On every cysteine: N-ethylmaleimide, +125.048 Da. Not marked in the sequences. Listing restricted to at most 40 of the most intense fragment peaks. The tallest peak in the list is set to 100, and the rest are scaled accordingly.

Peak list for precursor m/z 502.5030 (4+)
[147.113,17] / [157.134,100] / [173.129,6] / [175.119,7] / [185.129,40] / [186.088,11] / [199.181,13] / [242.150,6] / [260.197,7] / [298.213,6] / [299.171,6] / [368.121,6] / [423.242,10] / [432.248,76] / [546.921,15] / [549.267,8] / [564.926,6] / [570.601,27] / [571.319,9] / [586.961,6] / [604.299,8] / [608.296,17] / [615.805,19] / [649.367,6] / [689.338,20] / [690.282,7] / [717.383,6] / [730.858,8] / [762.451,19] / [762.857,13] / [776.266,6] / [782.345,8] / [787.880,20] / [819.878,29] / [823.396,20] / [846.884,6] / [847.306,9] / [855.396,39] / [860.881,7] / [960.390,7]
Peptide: ALIANM(ox)FHDDFRYHLK
How sure: 0.99
Other contenders: -
Mods: oxidation on M6 | Chemical formula: C92H135N25O24S | Matched intensity: 78% | Cleavages seen: 9 of 15 | Neutral mass: 2005.983 Da
Annotation: y1 147.113, y2 260.197, y6^2+ 432.248, y9^2+ 615.805, y10^2+ 689.338, y11^2+ 762.857, y12^2+ 819.878, y12^3+ 546.921, y13^2+ 855.396, y13^3+ 570.601, y14^3+ 608.296, b2 185.129, b3 298.213, y11-CH4SO^2+ 730.858, y12-CH4SO^2+ 787.880, y13-CH4SO^2+ 823.396, y13-NH3^2+ 846.884, a2 157.134, AN internal 186.088, IAN internal 299.171, HDD internal 368.121, FRYH internal 604.299

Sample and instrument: The sample originates from Drosophila melanogaster. Recorded for this sample: strain: S2R+; material: cells; genotype: control knockdown (lacZ dsRNA). Proteins were cut into peptides with trypsin. The instrument was Q Exactive Plus, and the fragmentation method was HCD.